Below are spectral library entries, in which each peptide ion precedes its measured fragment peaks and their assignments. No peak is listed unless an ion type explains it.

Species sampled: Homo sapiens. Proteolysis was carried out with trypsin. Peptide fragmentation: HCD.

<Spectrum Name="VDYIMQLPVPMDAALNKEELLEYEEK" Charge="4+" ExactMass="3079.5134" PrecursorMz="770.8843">
<peakList>
  <ion mz="101.072" int="14" ann="imm(Q)"/>
  <ion mz="129.102" int="32" ann="y1-H2O+"/>
  <ion mz="136.076" int="49" ann="imm(Y)"/>
  <ion mz="147.113" int="13" ann="y1+"/>
  <ion mz="215.103" int="15" ann="b2+"/>
  <ion mz="276.156" int="17" ann="y2+"/>
  <ion mz="344.126" int="31" ann="internal PMD"/>
  <ion mz="373.191" int="14" ann="internal IMQ"/>
  <ion mz="378.165" int="33" ann="b3+"/>
  <ion mz="392.183" int="16" ann="internal DYI"/>
  <ion mz="415.164" int="15" ann="internal PMDA"/>
  <ion mz="491.249" int="26" ann="b4+"/>
  <ion mz="568.266" int="23" ann="y4+"/>
  <ion mz="674.665" int="15" ann="y17+++"/>
  <ion mz="697.307" int="23" ann="y5+"/>
  <ion mz="750.352" int="31" ann="b6+"/>
  <ion mz="810.396" int="14" ann="y6+"/>
  <ion mz="839.927" int="16" ann="y14++"/>
  <ion mz="863.434" int="37" ann="b7+"/>
  <ion mz="888.933" int="22" ann="y15-NH3++"/>
  <ion mz="897.447" int="34" ann="y15++"/>
  <ion mz="962.957" int="29" ann="y16++"/>
  <ion mz="1011.490" int="100" ann="y17++"/>
  <ion mz="1052.513" int="19" ann="y8+"/>
  <ion mz="1109.556" int="19" ann="y19++"/>
  <ion mz="1181.549" int="16" ann="y9+"/>
  <ion mz="1423.700" int="19" ann="y11+"/>
</peakList>
</Spectrum>
Estimated probability: 99%

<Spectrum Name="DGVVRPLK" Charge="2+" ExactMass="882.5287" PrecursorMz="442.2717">
<peakList>
  <ion mz="129.102" int="35" ann="y1-H2O+"/>
  <ion mz="130.086" int="28" ann="y1-NH3+"/>
  <ion mz="145.061" int="7" ann="a2+"/>
  <ion mz="147.113" int="33" ann="y1+"/>
  <ion mz="157.096" int="4" ann="internal GV"/>
  <ion mz="173.056" int="19" ann="b2+"/>
  <ion mz="244.130" int="12" ann="a3+"/>
  <ion mz="256.177" int="5" ann="internal VR"/>
  <ion mz="272.124" int="19" ann="b3+"/>
  <ion mz="306.711" int="4" ann="y5++"/>
  <ion mz="356.249" int="14" ann="y6++"/>
  <ion mz="384.759" int="26" ann="y7++"/>
  <ion mz="433.267" int="7" ann="precursor-H2O++"/>
  <ion mz="495.341" int="5" ann="y4-H2O+"/>
  <ion mz="496.325" int="4" ann="y4-NH3+"/>
  <ion mz="513.351" int="23" ann="y4+"/>
  <ion mz="527.294" int="12" ann="b5+"/>
  <ion mz="595.397" int="9" ann="y5-NH3+"/>
  <ion mz="612.420" int="100" ann="y5+"/>
  <ion mz="709.436" int="17" ann="a7+"/>
  <ion mz="711.489" int="16" ann="y6+"/>
  <ion mz="737.427" int="16" ann="b7+"/>
  <ion mz="768.504" int="6" ann="y7+"/>
</peakList>
</Spectrum>
Estimated probability: 99%

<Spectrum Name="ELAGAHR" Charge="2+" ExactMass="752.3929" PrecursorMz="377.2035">
<peakList>
  <ion mz="101.072" int="4" ann="internal AG-CO"/>
  <ion mz="102.055" int="7" ann="a1+"/>
  <ion mz="110.072" int="50" ann="imm(H)"/>
  <ion mz="112.087" int="4" ann="imm(R-NH3)"/>
  <ion mz="129.066" int="9" ann="internal AG"/>
  <ion mz="158.093" int="5" ann="y1-NH3+"/>
  <ion mz="175.119" int="35" ann="y1+"/>
  <ion mz="215.139" int="62" ann="a2+"/>
  <ion mz="220.622" int="18" ann="y4++"/>
  <ion mz="225.123" int="10" ann="b2-H2O+"/>
  <ion mz="243.135" int="8" ann="b2+"/>
  <ion mz="256.140" int="22" ann="y5++"/>
  <ion mz="266.125" int="4" ann="internal GAH"/>
  <ion mz="295.152" int="4" ann="y2-NH3+"/>
  <ion mz="296.161" int="9" ann="b3-H2O+"/>
  <ion mz="312.178" int="18" ann="y2+"/>
  <ion mz="353.183" int="4" ann="b4-H2O+"/>
  <ion mz="368.198" int="11" ann="precursor-H2O++"/>
  <ion mz="383.214" int="13" ann="y3+"/>
  <ion mz="423.211" int="4" ann="y4-NH3+"/>
  <ion mz="440.237" int="60" ann="y4+"/>
  <ion mz="494.249" int="8" ann="y5-NH3+"/>
  <ion mz="511.274" int="100" ann="y5+"/>
  <ion mz="624.352" int="5" ann="y6+"/>
</peakList>
</Spectrum>
Estimated probability: 99%